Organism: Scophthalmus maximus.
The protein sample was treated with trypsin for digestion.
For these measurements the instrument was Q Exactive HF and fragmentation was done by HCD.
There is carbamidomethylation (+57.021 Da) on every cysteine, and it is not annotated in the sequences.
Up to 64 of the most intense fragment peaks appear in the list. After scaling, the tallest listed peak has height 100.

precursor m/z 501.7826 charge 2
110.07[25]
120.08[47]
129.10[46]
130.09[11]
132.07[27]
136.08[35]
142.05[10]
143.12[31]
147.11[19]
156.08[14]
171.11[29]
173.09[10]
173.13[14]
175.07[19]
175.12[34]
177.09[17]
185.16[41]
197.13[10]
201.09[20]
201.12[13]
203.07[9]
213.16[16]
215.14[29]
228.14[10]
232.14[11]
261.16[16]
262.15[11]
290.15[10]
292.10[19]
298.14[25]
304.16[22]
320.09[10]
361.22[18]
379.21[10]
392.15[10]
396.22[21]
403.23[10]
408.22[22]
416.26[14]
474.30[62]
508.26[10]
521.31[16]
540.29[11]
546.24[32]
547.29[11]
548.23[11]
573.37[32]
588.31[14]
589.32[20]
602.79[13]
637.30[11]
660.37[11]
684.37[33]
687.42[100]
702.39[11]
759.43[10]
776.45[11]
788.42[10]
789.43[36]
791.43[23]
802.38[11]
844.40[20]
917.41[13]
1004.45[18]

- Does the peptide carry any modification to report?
  No reportable modification.

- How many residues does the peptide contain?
  Residue count: 9.

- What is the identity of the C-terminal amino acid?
  The residue is arginine (R).

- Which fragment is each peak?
  y1 at 175.12; y2 at 262.15; y3 at 361.22; y4 at 474.30; y5 at 573.37; y6 at 687.42; b2 at 203.07; b3-H2O at 298.14; a2 at 175.07

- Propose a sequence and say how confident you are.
  DSINVLVSR (confidence 99%)
Probably mixed in: VAELSSDDFHLDR (3+), giving b2 at 171.11; y2 at 290.15; y3 at 403.23; y4 at 540.29; y6 at 802.38; y8 at 1004.45